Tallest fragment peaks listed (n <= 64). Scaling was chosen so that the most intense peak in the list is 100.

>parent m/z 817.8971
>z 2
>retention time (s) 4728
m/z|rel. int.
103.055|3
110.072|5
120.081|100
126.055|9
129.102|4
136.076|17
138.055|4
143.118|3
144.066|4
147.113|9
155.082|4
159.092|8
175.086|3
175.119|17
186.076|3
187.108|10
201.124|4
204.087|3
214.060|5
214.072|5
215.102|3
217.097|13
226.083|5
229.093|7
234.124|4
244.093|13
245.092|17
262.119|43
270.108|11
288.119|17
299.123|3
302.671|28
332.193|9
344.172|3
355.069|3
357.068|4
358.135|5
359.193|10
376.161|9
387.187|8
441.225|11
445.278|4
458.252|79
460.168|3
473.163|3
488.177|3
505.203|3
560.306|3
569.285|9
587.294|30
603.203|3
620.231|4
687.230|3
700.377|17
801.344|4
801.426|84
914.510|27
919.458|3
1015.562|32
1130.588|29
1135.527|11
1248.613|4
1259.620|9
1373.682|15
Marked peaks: y1 at 175.119, y3 at 458.252, y4 at 587.294, y5 at 700.377, y6 at 801.426, y7 at 914.510, y8 at 1015.562, y9 at 1130.588, y10 at 1259.620, y11 at 1373.682, b2 at 262.119, b3 at 376.161, b4 at 505.203, b5 at 620.231, y2-NH3 at 344.172, y3-NH3 at 441.225, y4-H2O at 569.285, b2-NH3 at 245.092, b4-NH3 at 488.177, b5-NH3 at 603.203, a2 at 234.124, int NE-H2O at 226.083, int NN at 229.093, int NE at 244.093, int NNE at 358.135, int NEDT at 460.168, int NNED at 473.163, imm. F at 120.081, imm. W at 159.092
Candidate sequences:
  FNNEDTITIEPWR | high
Mods: none
Elemental formula: C73H107N19O24
Calculated monoisotopic mass: 1633.7736 Da
Precursor mass error: +3.7 ppm
Bonds covered: 10 of 12
Order taken from the database: F1-N2, P11-W12

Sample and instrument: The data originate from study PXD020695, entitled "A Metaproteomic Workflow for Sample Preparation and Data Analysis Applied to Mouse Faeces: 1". Methodological study of metaproteomics on mouse faeces, assessing sample preparation (with or without low speed centrifugation to remove debris) and data analysis strategies such as metagenome-derived versus single-organism databases and one- versus two-step searches. Metaproteome results are compared with metagenome taxonomy and function. Experimental condition: organism: mouse gut metagenome; material: faeces. Proteins were digested with trypsin. Setup: Q Exactive HF, HCD.